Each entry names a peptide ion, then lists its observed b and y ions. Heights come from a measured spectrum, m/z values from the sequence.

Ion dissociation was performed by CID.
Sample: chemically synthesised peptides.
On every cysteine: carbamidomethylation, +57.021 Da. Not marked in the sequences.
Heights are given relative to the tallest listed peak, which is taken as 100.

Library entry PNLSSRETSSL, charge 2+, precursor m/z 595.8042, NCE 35
212.103: 57 (b2) / 219.134: 15 (y2) / 306.166: 8 (y3) / 325.187: 28 (b3) / 328.180: 1 (b6++) / 392.701: 7 (b7++) / 407.214: 4 (y4) / 412.219: 14 (b4) / 443.225: 9 (b8++) / 486.741: 21 (b9++) /
490.256: 5 (y9++) / 499.251: 8 (b5) / 530.257: 49 (b10++) / 536.256: 3 (y5) / 547.278: 5 (y10++) / 655.352: 8 (b6) / 692.357: 13 (y6) / 779.389: 28 (y7) / 784.395: 15 (b7) / 866.421: 100 (y8) /
885.442: 25 (b8) / 972.474: 20 (b9) / 979.505: 69 (y9) / 1059.506: 7 (b10) / 1093.548: 21 (y10)

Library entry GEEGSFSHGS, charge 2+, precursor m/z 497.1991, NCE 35
163.071: 1 (y2) / 187.071: 36 (b2) / 300.130: 8 (y3) / 311.135: 6 (y6++) / 316.114: 17 (b3) / 339.646: 3 (y7++) / 373.135: 8 (b4) / 387.162: 35 (y4) / 404.167: 100 (y8++) / 416.167: 7 (b8++) /
444.678: 12 (b9++) / 460.167: 24 (b5) / 468.688: 18 (y9++) / 534.231: 34 (y5) / 607.236: 26 (b6) / 621.263: 27 (y6) / 678.284: 80 (y7) / 694.268: 6 (b7) / 807.327: 63 (y8) / 831.327: 5 (b8) /
888.348: 1 (b9)

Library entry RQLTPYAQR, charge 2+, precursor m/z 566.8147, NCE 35
175.119: 32 (y1) / 269.143: 4 (y4++) / 285.167: 11 (b2) / 298.679: 4 (b5++) / 303.178: 4 (y2) / 317.669: 4 (y5++) / 374.215: 4 (y3) / 380.211: 7 (b6++) / 398.251: 18 (b3) / 415.730: 14 (b7++) /
479.759: 21 (b8++) / 488.764: 14 (y8++) / 499.299: 57 (b4) / 537.278: 25 (y4) / 634.331: 43 (y5) / 735.378: 25 (y6) / 759.415: 57 (b6) / 830.452: 71 (b7) / 848.462: 46 (y7) / 958.510: 96 (b8) /
976.521: 100 (y8)

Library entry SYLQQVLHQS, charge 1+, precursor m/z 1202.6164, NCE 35
371.167: 4 (y3) / 484.251: 5 (y4) / 583.320: 3 (y5) / 620.304: 2 (b5) / 711.378: 2 (y6) / 719.372: 8 (b6) / 832.456: 8 (b7) / 839.437: 2 (y7) / 952.521: 10 (y8) / 969.515: 54 (b8) /
1097.574: 100 (b9) / 1115.584: 3 (y9)

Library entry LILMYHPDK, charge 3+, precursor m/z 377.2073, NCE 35
227.175: 12 (b2) / 330.161: 1 (y5++) / 359.193: 2 (y3) / 395.681: 5 (y6++) / 452.223: 100 (y7++) / 492.255: 3 (b8++) / 508.765: 5 (y8++) / 659.315: 4 (y5)

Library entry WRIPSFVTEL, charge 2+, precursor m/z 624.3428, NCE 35
343.188: 6 (b2) / 362.192: 23 (y3) / 443.750: 8 (b7++) / 456.272: 14 (b3) / 461.261: 7 (y4) / 494.274: 9 (b8++) / 531.303: 1 (y9++) / 553.325: 1 (b4) / 558.795: 100 (b9++) / 608.329: 2 (y5) /
640.357: 2 (b5) / 787.425: 9 (b6) / 792.414: 12 (y7) / 886.493: 38 (b7) / 905.498: 7 (y8) / 987.541: 22 (b8) / 1116.584: 3 (b9)